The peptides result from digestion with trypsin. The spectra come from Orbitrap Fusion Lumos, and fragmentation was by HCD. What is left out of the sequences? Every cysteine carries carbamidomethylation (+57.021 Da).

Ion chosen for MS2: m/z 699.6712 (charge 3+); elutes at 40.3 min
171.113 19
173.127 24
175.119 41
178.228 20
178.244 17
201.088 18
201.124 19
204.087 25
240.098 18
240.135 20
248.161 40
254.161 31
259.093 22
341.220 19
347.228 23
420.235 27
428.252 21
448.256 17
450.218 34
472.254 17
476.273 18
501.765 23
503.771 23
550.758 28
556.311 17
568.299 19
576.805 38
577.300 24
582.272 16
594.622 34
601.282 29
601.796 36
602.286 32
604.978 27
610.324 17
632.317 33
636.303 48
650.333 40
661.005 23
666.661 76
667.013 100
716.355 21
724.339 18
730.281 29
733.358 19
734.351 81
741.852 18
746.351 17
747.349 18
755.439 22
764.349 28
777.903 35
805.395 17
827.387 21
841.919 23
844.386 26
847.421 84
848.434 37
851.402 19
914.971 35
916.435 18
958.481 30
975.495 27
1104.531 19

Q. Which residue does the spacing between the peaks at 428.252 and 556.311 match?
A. The residue matching the gap of 128.059 is glutamine (Q), residue mass 128.059.

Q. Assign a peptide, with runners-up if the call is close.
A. GLKEQKAS(ph)AEQIEEEVTK
P(correct): 0.90
Close rivals: n/a

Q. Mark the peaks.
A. 667.013: precursor-H3PO4(3+) | 734.351: y6 | 248.161: y2 | 576.805: b11-H3PO4(2+) | 914.971: y16-H3PO4(2+) | 958.481: y8-NH3 | 975.495: y8 | 347.228: y3 | 755.439: b7 | 716.355: y6-H2O | 428.252: b4 | 1104.531: y9 | 171.113: b2 | 916.435: b16-H2O(2+) | 476.273: y4 | 448.256: b9-H3PO4(2+) | 556.311: b5

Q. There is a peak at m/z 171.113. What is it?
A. At m/z 171.113: b2, corresponding to the first 2 residues (GL), charge 1+.